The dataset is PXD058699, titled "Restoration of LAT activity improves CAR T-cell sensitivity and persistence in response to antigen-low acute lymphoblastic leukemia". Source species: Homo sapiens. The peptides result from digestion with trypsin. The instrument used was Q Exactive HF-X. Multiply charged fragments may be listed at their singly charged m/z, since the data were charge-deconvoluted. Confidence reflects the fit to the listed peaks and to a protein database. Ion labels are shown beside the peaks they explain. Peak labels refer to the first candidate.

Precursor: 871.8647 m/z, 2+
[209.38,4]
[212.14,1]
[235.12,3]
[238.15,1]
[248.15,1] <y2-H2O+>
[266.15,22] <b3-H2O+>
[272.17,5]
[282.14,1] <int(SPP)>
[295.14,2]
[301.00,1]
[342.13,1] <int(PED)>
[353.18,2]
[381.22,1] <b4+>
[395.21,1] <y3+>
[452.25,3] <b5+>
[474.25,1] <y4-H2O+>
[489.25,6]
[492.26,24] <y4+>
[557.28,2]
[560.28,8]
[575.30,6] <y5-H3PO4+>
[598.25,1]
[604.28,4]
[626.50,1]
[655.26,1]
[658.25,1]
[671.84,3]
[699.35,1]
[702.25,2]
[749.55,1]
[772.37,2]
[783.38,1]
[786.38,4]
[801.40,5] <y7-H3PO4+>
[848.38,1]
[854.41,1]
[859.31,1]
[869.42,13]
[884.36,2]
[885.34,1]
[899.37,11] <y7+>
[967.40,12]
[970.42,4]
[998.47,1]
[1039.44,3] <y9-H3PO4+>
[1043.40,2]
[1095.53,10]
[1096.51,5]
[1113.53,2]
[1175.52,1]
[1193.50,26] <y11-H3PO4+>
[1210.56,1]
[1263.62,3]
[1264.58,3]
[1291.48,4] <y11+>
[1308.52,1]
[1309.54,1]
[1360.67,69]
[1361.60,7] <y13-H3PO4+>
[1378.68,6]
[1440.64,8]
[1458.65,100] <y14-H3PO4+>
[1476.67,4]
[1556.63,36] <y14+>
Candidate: VSPPAPGS(ph)APET(ph)PEDK(+4) (prob. 99%)
PTMs: phosphorylation on S8, phosphorylation on T12 and a SILAC label on K16
Elemental formula: C68H105[2H]4N17O32P2
Monoisotopic mass: 1741.7151 Da
Precursor mass error: -0.1 ppm
Backbone bonds with an ion: 6 of 15
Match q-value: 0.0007
Source protein: Unconventional myosin-IXb (MYO9B, Q13459)
Position in protein: 1260-1275
Order not fixed by the main ion series: V1-S2, P6-A9, P10-T12, E14-K16